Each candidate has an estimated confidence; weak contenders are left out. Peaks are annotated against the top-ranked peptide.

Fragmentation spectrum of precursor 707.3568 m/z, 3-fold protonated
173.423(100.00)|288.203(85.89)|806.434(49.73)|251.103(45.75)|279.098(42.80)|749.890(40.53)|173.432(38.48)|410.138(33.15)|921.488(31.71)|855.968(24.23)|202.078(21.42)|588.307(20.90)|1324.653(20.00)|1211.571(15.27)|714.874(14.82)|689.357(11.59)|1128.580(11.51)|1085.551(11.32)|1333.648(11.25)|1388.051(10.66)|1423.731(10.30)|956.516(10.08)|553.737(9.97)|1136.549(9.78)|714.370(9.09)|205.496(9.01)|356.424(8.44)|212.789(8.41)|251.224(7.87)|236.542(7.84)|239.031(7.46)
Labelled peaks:
* 288.20 = y2
* 588.31 = y6
* 689.36 = y7
* 956.52 = y10
* 1085.55 = y11
* 714.37 = y13^2
* 749.89 = y14^2
* 806.43 = y15^2
* 855.97 = y16^2
* 921.49 = y17^2
* 279.10 = b2
* 410.14 = b3
* 251.10 = a2
* 714.87 = y13^2 M+1
Top candidate: DYMVLAWREPAVTGGADIR (0.99)
Modified residues: none
Chemical formula: C94H146N26O28S
Backbone bonds with an ion: 10 of 18
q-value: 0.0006
From protein: Myomesin 1a (Skelemin) (myom1a, A0ABM3EGU9)
Protein positions: 752-770
Protein's organism: Salmo salar
Order not shown by the fragments: D1-Y2, W7-R8, P10-V12, G14-D17, I18-R19

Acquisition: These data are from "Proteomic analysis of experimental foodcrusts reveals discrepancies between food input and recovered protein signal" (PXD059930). Proteins were cut into peptides with trypsin. The peptide ions were fragmented by HCD; the mass spectrometer was Orbitrap Fusion.